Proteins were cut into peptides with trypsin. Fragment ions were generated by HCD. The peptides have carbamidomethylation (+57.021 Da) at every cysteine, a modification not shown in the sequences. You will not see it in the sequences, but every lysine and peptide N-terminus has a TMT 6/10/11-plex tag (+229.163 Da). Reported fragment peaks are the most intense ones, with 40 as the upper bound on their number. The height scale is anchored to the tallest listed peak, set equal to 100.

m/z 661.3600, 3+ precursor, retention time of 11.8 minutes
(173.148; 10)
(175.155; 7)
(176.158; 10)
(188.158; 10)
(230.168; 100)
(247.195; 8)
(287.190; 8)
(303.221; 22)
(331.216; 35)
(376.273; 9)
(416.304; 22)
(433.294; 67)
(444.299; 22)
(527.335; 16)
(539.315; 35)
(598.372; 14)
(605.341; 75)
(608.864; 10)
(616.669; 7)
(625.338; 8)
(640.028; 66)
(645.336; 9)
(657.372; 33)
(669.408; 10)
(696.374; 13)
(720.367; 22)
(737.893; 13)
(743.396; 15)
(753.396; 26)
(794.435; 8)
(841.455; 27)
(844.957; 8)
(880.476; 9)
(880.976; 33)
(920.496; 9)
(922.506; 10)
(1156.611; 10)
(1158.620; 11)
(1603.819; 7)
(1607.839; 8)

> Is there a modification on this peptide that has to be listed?
Yes. To be listed: oxidation on M3.

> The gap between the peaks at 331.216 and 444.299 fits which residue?
The two peaks differ by 113.083; this matches leucine or isoleucine (L/I), residue mass 113.084.

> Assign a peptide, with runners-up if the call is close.
TLM[Oxidation]AAGDKDGDGK - almost certain

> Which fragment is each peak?
230.168 -> tag ion; 605.341 -> y4; 433.294 -> y2; 640.028 -> p-CH4SO 3+; 539.315 -> y6 2+; 331.216 -> b1; 841.455 -> b7-CH4SO; 303.221 -> a1; 416.304 -> a2; 444.299 -> b2; 720.367 -> y5; 527.335 -> b3-CH4SO; 598.372 -> b4-CH4SO; 696.374 -> y10 2+; 669.408 -> b5-CH4SO; 645.336 -> internal GDKD; 376.273 -> y1; 625.338 -> y8 2+

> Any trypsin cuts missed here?
No cut occurred after K8, so the count is 1.

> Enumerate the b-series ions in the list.
b1 and b2.

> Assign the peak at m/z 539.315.
m/z 539.315 is due to y6 2+, that is, the last 6 residues (KDGDGK), charge 2+.

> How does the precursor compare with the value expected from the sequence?
Theoretical m/z 661.3659; mass error -8.9 ppm.